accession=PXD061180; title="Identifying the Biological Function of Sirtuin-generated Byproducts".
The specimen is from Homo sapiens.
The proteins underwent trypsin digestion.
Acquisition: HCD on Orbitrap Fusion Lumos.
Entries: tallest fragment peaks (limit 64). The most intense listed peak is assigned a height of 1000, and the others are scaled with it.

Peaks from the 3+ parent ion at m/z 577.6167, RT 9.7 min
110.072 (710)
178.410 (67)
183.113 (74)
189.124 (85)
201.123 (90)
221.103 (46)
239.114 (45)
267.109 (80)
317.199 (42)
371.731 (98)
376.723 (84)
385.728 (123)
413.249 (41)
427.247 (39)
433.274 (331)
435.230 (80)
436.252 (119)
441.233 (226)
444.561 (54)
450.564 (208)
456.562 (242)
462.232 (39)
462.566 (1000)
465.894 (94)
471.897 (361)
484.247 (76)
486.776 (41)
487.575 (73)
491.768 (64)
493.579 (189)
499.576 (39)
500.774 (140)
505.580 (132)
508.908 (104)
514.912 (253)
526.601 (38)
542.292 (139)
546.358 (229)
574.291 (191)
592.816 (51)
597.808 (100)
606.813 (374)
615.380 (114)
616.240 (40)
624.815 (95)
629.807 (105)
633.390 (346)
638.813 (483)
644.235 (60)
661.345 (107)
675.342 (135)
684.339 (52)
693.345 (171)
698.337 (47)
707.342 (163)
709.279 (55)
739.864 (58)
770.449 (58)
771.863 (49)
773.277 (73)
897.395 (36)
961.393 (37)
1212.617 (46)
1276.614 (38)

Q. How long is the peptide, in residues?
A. 12 residues long.

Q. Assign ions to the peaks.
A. 189.124 = y2+ +VA | 961.393 = y8+ | 433.274 = b1+ +[TMTpro]-Q | 546.358 = b2+ +I | 633.390 = b3+ +S | 770.449 = b4+ +H | 385.728 = b4++ | 436.252 = b5++ +T | 500.774 = b6++ +E | 574.291 = b7++ +M[Oxidation] | 1276.614 = b8+ +E | 638.813 = b8++ | 707.342 = b9++ +H | 771.863 = b10++ +E | 897.395 = y8-CH4SO+ | 615.380 = b3-H2O+ | 376.723 = b4-H2O++ | 427.247 = b5-H2O++ | 491.768 = b6-H2O++ | 1212.617 = b8-CH4SO+ | 629.807 = b8-H2O++ | 698.337 = b9-H2O++ | 110.072 = Imm-H

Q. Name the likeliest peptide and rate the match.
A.
#1 [TMTpro]-QISHTEM[Oxidation]EHEVA - near certain

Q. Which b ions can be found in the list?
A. b1, b2, b3, b4, b5, b6, b7, b8, b9 and b10.

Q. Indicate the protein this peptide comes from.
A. DNA damage-binding protein 1 (DDB1, Q16531), residues 528 to 539.